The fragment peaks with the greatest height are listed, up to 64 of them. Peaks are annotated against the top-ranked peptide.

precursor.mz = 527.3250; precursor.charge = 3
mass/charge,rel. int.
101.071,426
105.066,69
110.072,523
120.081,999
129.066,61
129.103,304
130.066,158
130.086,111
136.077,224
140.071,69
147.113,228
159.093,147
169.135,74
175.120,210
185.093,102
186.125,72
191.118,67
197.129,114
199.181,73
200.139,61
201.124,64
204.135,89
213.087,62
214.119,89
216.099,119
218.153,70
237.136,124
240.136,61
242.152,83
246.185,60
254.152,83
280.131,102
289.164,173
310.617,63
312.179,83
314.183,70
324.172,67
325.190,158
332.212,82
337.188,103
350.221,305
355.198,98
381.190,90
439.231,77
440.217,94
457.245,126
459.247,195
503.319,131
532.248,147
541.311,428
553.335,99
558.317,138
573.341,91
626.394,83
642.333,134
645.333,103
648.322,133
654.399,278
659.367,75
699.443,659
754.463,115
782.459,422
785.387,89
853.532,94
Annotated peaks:
147.113 y1 +K
246.185 y2 +V
503.319 y5 +GTV
699.443 y7 +PV
350.221 y7(2+)
626.394 y12(2+)
541.311 b5
654.399 b6 +I
782.459 b7 +Q
129.103 y1-H2O
130.086 y1-NH3
754.463 a7
254.152 int(PVG)
325.190 int(QVP)
355.198 int(PVGT)
553.335 int(PVGTVV)
101.071 immonium Q
Plausible peptides: {"GRDVLIQVPVGTVVK": 0.99}
Modified residues: none
Formula: C71H126N20O20
Monoisotopic mass: 1578.9457 Da
Error: +4.7 ppm
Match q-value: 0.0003
Protein: GTPase MTG2, mitochondrial (MTG2, P38860)
Location: 169-183
Protein's organism: Saccharomyces cerevisiae
Order taken from the database: G1-D3, V4-L5, P9-V10, G11-V13

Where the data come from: Organism(s): Saccharomyces cerevisiae. Conditions of this sample: material: mitochondria; genotype: wild type; method: Orbitrap Exploris 480, DDA positive mode. Digestion of the proteins employed trypsin. Fragmentation type: HCD.